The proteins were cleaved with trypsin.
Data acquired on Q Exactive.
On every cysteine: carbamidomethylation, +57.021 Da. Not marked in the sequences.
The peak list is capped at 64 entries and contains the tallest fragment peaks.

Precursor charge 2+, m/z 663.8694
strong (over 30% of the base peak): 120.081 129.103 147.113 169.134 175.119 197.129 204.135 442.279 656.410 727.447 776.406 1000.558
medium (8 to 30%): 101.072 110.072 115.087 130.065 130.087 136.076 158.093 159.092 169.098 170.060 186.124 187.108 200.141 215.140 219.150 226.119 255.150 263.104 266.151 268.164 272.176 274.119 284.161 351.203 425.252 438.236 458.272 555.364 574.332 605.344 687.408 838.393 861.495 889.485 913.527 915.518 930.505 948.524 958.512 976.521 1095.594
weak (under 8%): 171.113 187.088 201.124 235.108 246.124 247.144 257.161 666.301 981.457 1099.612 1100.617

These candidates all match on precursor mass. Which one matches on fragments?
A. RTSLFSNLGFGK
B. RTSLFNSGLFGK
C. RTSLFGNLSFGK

C. Matched b and y ions stand at 6 for A, 6 for B and 9 for C.

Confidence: strong
Fragment assignments: 120.08 immonium F, 204.14 y2, 129.10 y1-H2O, 776.41 b7, 147.11 y1, 351.20 y3, 861.50 a8, 976.52 b9, 130.09 y1-NH3, 948.52 a9, 186.12 y2-H2O, 605.34 b5, 187.11 y2-NH3, 958.51 b9-H2O, 438.24 y4, 889.49 b8, 458.27 b4